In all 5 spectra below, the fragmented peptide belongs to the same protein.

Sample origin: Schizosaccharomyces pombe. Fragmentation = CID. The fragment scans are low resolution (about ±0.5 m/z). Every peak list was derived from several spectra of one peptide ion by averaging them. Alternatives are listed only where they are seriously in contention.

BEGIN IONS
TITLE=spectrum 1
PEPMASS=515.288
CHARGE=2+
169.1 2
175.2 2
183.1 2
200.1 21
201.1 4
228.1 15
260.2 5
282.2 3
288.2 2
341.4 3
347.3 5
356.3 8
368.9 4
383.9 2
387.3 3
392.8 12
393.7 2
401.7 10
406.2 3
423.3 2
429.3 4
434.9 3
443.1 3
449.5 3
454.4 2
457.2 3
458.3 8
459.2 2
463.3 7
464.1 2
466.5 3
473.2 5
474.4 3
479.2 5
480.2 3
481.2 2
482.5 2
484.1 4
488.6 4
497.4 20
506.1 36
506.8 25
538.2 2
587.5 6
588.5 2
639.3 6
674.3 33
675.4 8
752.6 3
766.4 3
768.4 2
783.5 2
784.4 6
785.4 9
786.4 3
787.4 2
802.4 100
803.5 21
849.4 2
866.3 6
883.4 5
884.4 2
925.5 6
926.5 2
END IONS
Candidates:
  NIQSNNVLK, high, 99%
Fragment matches: 802.4 [y7]; 506.1 [prec-H2O++]; 674.3 [y6]; 200.1 [a2]; 803.5 [y7 isotope]; 228.1 [b2]; 392.8 [y7-H2O++]; 401.7 [y7++]; 785.4 [y7-NH3]; 356.3 [b3]; 675.4 [y6 isotope]; 784.4 [y7-H2O]; 883.4 [b8]; 473.2 [y4]; 260.2 [y2]; 443.1 [b4]; 786.4 [y7-NH3 isotope]; 884.4 [b8 isotope]

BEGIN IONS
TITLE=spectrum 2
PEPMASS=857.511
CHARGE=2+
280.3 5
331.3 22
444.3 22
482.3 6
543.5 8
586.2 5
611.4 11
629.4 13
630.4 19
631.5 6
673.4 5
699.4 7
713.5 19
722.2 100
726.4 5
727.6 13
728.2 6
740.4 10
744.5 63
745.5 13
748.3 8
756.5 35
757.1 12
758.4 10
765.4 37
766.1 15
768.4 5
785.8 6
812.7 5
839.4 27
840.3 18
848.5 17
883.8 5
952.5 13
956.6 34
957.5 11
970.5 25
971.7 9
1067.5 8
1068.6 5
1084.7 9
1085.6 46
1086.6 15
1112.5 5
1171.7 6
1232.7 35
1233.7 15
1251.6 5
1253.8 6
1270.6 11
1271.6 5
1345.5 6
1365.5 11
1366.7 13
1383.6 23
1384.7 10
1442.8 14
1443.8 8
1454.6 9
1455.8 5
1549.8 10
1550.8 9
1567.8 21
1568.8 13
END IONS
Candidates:
  LASPLFEVLNSVIALK, high, 99%
Fragment matches: 722.2 [y13++]; 744.5 [y7]; 1085.6 [y10]; 765.4 [y14++]; 756.5 [y14-H2O++]; 1232.7 [y11]; 956.6 [y9]; 839.4 [b8-H2O]; 970.5 [b9]; 331.3 [y3]; 444.3 [y4]; 1567.8 [b15]; 630.4 [y6]; 840.3 [b8-H2O isotope]; 848.5 [prec-H2O++]; 1086.6 [y10 isotope]; 1233.7 [y11 isotope]; 1442.8 [y13]; 745.5 [y7 isotope]; 952.5 [b9-H2O]; 1568.8 [b15 isotope]; 1366.7 [b13-NH3]; 629.4 [b6]; 1270.6 [b12]; 957.5 [y9 isotope]; 611.4 [b6-H2O]; 740.4 [b7-H2O]; 758.4 [b7]; 1549.8 [b15-H2O]; 1084.7 [b10]; 1550.8 [b15-H2O isotope]; 1443.8 [y13 isotope]; 1253.8 [b12-NH3]; 631.5 [y6 isotope]; 1171.7 [b11]; 482.3 [b5]; 1271.6 [b12 isotope]; 726.4 [y7-H2O]; 673.4 [y12++]

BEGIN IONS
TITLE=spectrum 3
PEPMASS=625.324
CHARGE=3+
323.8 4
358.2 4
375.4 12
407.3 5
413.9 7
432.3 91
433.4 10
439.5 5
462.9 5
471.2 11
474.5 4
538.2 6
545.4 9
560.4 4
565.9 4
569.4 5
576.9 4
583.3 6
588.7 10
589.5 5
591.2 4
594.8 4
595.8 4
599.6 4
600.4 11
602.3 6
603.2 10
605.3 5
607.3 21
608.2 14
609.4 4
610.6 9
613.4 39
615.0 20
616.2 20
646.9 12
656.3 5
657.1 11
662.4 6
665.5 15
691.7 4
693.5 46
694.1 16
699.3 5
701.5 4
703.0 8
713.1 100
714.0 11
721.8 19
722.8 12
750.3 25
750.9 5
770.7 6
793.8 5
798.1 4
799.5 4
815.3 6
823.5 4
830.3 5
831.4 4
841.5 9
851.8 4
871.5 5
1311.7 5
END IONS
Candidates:
  LDELPM[+15.9949]DVDLATLGSLR, high, 99%
Fragment matches: 713.1 [b13-H2O++]; 432.3 [y4]; 693.5 [y13-H2O++]; 615.0 [b11++]; 721.8 [b13++]; 665.5 [b12++]; 375.4 [y3]; 471.2 [b4]; 433.4 [y4 isotope]; 841.5 [b16-H2O++]; 545.4 [y5]; 1311.7 [b12-H2O]; 830.3 [b7]; 823.5 [y15++]; 323.8 [y6++]

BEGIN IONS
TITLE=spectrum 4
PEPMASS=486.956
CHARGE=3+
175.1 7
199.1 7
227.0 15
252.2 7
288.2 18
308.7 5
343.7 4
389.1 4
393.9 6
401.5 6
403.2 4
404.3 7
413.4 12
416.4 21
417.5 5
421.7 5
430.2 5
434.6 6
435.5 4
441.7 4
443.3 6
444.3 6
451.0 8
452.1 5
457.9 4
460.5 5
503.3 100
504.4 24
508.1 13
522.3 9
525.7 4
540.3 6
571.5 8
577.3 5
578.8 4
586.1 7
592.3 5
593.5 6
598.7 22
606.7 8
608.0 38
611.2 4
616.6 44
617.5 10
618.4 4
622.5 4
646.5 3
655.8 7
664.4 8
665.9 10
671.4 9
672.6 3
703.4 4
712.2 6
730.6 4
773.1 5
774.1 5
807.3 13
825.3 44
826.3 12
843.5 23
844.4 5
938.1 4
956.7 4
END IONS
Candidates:
  LISLLDTSISQIR, high, 99%
Fragment matches: 503.3 [y4]; 616.6 [y5 or y11++]; 608.0 [y11-H2O++]; 504.4 [y4 isotope]; 843.5 [b8]; 416.4 [y3]; 288.2 [y2]; 227.0 [b2]; 508.1 [y9-H2O++ or y9-NH3++]; 413.4 [b8-H2O++]; 522.3 [b10++ or b5-H2O]; 199.1 [a2]; 175.1 [y1]; 540.3 [b5]; 460.5 [y8++]; 417.5 [y3 isotope]; 844.4 [b8 isotope]; 956.7 [b9]; 703.4 [y6]

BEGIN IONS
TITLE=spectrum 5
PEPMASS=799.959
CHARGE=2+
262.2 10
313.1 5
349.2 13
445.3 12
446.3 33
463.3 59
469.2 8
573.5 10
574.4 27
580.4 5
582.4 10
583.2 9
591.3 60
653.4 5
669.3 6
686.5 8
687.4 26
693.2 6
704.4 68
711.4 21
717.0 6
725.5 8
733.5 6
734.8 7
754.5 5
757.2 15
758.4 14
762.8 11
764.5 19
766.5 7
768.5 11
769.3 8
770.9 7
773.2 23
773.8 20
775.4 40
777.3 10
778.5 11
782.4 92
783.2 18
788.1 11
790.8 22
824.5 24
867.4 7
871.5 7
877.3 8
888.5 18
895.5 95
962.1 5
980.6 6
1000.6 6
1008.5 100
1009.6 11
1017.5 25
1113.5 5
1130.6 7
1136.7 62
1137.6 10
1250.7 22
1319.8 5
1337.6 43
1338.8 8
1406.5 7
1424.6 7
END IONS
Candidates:
  LLELIELALQNSSR, high, 99%
Fragment matches: 1008.5 [b9]; 895.5 [b8]; 704.4 [y6]; 1136.7 [b10]; 591.3 [y5]; 463.3 [y4]; 1337.6 [b12]; 775.4 [y7]; 1017.5 [y9]; 824.5 [b7]; 790.8 [prec-H2O++]; 1250.7 [b11]; 711.4 [b6]; 888.5 [y8]; 349.2 [y3]; 1009.6 [b9 isotope]; 582.4 [b5]; 262.2 [y2]; 1137.6 [b10 isotope]; 469.2 [b4]; 1130.6 [y10]; 871.5 [y8-NH3]; 1000.6 [y9-NH3]; 980.6 [a9]; 1319.8 [b12-H2O]; 1113.5 [y10-NH3]

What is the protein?
U3 small nucleolar RNA-associated protein 10 (utp10, O60179).